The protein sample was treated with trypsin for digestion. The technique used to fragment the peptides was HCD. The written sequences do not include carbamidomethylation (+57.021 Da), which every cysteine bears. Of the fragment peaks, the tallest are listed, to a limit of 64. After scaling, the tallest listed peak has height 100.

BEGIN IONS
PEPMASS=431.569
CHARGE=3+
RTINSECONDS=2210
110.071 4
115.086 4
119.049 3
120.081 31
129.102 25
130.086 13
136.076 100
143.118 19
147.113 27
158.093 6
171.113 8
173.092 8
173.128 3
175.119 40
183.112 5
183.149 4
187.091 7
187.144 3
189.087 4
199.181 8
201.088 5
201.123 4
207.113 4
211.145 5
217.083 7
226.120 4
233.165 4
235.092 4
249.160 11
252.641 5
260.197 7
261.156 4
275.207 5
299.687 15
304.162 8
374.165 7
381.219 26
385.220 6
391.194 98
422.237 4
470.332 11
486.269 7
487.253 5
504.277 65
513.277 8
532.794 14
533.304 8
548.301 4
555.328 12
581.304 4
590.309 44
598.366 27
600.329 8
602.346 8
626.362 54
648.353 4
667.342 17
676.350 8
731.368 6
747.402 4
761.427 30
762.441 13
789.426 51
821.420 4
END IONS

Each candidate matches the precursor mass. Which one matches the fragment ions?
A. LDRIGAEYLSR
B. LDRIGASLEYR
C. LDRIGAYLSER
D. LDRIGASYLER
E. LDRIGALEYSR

The answer is C.

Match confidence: 0.99
Peak assignments:
m/z 136.08: immonium Y
m/z 143.12: int(IG-CO)
m/z 158.09: y1-NH3+
m/z 171.11: int(IG)
m/z 175.12: y1+
m/z 189.09: int(SE-CO)
m/z 201.12: a2+
m/z 217.08: int(SE)
m/z 252.64: y4++
m/z 304.16: y2+
m/z 374.17: y3-NH3+
m/z 385.22: b3+
m/z 391.19: y3+
m/z 486.27: y4-H2O+
m/z 487.25: y4-NH3+
m/z 504.28: y4+
m/z 532.79: y9++
m/z 555.33: b5+
m/z 581.30: y10-H2O++
m/z 590.31: y10++
m/z 598.37: a6+
m/z 626.36: b6+
m/z 667.34: y5+
m/z 761.43: a7+
m/z 789.43: b7+